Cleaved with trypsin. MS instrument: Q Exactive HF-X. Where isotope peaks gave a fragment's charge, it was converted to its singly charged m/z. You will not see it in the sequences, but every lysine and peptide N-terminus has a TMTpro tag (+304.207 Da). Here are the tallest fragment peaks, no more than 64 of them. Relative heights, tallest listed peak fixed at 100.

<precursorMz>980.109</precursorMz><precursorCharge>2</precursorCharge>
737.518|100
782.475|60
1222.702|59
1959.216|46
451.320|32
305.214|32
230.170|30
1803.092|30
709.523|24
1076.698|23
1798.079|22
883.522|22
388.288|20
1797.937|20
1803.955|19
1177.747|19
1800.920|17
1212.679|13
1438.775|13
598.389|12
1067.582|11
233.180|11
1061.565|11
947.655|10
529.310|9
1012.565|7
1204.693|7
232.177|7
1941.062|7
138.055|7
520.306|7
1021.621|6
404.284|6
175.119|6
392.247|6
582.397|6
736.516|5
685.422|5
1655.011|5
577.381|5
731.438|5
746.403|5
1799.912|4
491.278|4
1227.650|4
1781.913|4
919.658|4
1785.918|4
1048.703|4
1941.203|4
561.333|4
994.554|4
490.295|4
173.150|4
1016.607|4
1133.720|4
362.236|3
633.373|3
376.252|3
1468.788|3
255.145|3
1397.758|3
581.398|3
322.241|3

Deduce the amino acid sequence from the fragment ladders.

The precursor, m/z 980.109 with charge state 2+, has neutral mass 1958.203 Da.

Starting from water plus a proton (19.018), the y series reads from the C-terminus:
y1 451.320: +432.302 = K(+304.21)
y2 598.389: +147.069 = F
y3 685.422: +87.033 = S
y4 782.475: +97.053 = P
y5 883.522: +101.047 = T
y6 1012.565: +129.043 = E
y8 1222.702: +210.137 = a gap (could be L/I + P, in either order)
Spacing between the final y ion and MH+: 736.51 = K(+304.21) with the terminal +304.21

b series, N-terminal residue first, counted from a proton (1.007):
b1 737.518: +736.511 = K(+304.21) with the terminal +304.21
b3 947.655: +210.137 = a gap (could be L/I + P, in either order)
b4 1076.698: +129.043 = E
b5 1177.747: +101.049 = T

Reading, N- to C-terminus: K<gap 210.137>ETPSFK (unresolved stretches are given as masses).

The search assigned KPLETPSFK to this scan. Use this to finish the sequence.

PL weighs 210.137, for the gap of 210.137.
Calculated mass 1958.202 Da; observed 1958.203 Da.

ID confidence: confident, 99%
Peaks accounted for:
- 737.518: b(1)+
- 782.475: y(4)+
- 1222.702: y(8)+
- 1959.216: precursor+
- 451.320: y(1)+
- 305.214: intact tag
- 709.523: a(1)+
- 1076.698: b(4)+
- 883.522: y(5)+
- 1177.747: b(5)+
- 598.389: y(2)+
- 947.655: b(3)+
- 1012.565: y(6)+
- 1204.693: y(8)-H2O+
- 685.422: y(3)+
- 919.658: a(3)+
- 1048.703: a(4)+
- 994.554: y(6)-H2O+